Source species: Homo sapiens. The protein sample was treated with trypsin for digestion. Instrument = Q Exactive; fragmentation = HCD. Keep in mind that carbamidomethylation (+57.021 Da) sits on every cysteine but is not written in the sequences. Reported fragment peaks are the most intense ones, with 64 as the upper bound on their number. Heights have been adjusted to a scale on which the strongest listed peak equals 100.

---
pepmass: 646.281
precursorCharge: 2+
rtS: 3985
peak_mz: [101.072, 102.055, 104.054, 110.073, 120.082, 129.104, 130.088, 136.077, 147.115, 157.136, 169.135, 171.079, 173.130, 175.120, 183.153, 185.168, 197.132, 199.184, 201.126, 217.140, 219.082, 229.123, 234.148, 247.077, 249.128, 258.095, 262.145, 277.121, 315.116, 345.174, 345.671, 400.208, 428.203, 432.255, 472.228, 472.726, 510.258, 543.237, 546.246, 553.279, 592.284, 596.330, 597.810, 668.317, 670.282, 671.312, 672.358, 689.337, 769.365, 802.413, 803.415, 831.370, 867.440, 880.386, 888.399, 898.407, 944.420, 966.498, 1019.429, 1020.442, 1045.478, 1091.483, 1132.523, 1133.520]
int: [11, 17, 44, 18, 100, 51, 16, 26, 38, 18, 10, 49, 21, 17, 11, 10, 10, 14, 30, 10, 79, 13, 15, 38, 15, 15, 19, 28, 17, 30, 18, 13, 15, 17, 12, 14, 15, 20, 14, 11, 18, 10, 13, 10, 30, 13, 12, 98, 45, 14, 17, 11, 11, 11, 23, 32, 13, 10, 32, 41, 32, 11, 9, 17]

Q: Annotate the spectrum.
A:
| m/z | ion |
|---|---|
| 147.115 | y1 |
| 234.148 | y2 |
| 510.258 | y4 |
| 769.365 | y6 |
| 898.407 | y7 |
| 1045.478 | y8 |
| 247.077 | b2 |
| 129.104 | y1-H2O |
| 130.088 | y1-NH3 |
| 880.386 | y7-H2O |
| 219.082 | a2 |
| 102.055 | imm(E) |
| 104.054 | imm(M) |
| 120.082 | imm(F) |

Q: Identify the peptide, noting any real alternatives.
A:
* DMFEVCFESK	confident

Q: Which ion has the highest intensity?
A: m/z 120.082 is due to imm(F), that is, the immonium ion of phenylalanine.

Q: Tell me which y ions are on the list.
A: y1, y2, y4, y6, y7 and y8.

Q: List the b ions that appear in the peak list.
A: b2.

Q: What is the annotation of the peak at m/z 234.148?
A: The signal at m/z 234.148 corresponds to y2, namely the last 2 residues (SK), charge 1+.